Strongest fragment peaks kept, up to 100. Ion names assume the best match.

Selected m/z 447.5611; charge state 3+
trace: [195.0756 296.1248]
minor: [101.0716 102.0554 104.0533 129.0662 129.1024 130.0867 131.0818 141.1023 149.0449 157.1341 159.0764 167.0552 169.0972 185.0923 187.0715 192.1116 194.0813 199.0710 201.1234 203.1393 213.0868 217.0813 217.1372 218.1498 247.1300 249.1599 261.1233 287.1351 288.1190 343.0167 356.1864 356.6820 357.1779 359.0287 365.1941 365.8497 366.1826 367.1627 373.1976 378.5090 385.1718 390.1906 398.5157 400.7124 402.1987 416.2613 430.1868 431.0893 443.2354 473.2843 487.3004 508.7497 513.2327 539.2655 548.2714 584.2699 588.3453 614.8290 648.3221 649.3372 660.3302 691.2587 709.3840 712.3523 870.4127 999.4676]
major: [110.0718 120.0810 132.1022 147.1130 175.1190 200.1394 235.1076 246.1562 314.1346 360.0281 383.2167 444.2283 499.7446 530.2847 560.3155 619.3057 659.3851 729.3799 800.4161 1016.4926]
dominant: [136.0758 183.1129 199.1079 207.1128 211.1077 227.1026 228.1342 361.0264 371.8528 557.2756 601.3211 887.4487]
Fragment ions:
* 887.4487 = y8
* 371.8528 = y10+++
* 557.2756 = y10++
* 228.1342 = b2
* 601.3211 = y5
* 211.1077 = b2-NH3
* 530.2847 = y4
* 175.1190 = y1
* 383.2167 = y3
* 729.3799 = y6
* 120.0810 = imm F
* 1016.4926 = y9
* 110.0718 = imm H
* 444.2283 = y8++
* 800.4161 = y7
* 246.1562 = y2
* 499.7446 = y9-H2O++
* 200.1394 = a2
* 314.1346 = int. PES
* 508.7497 = y9++
* 356.6820 = y6-NH3++
* 101.0716 = imm Q
* 365.1941 = y6++
* 288.1190 = int. ESA
* 584.2699 = int. PESAQA
* 287.1351 = int. SAQ
* 102.0554 = imm E
* 385.1718 = int. PESA
* 400.7124 = y7++
* 513.2327 = int. PESAQ
* 539.2655 = b10-H2O++
* 712.3523 = y6-NH3
* 999.4676 = y9-NH3
* 192.1116 = y3++
* 296.1248 = int. PES-H2O
ID: LNPESAQAFHAR - 99%
Mods: none
Intensity explained: 46%
Cleavages seen: 10 of 11
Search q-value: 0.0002
Order not fixed by the main ion series: L1-N2

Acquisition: The sample was obtained from Methylocystis hydrogenophila. The study tests whether the type IIa methanotroph Methylocystis sp. strain SC2 can use hydrogen together with methane to raise biomass and protein yield. Cultures were grown at different CH4/O2 ratios with or without added H2, and their proteomes were compared by label-free proteomics. Digested with trypsin. What were the spectra measured on? Q Exactive.